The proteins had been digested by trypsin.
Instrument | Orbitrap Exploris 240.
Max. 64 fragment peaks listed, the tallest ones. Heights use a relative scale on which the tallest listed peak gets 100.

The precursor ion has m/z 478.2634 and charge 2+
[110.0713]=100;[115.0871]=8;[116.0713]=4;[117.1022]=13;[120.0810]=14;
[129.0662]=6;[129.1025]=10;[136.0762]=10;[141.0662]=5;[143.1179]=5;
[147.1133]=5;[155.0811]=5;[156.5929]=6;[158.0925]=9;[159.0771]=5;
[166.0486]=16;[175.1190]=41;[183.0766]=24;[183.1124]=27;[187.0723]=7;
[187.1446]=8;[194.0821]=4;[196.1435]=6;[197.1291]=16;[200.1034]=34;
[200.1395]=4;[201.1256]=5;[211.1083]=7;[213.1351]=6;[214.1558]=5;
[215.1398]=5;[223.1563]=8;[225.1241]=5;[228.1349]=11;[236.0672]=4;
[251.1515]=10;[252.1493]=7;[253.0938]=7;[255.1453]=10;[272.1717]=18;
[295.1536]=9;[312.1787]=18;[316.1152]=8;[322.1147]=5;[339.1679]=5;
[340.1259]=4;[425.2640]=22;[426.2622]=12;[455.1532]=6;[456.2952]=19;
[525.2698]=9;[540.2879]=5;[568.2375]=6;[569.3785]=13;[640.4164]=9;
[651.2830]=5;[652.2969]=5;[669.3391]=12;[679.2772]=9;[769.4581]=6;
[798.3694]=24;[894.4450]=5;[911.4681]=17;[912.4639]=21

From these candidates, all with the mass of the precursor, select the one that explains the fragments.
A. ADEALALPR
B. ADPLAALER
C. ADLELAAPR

Best fit: A

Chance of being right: 99%
Annotated peaks: 158.0925: y1-NH3, 159.0771: a2, 175.1190: y1, 187.0723: b2, 255.1453: y2-NH3, 272.1717: y2, 316.1152: b3, 456.2952: y4, 569.3785: y5, 640.4164: y6, 769.4581: y7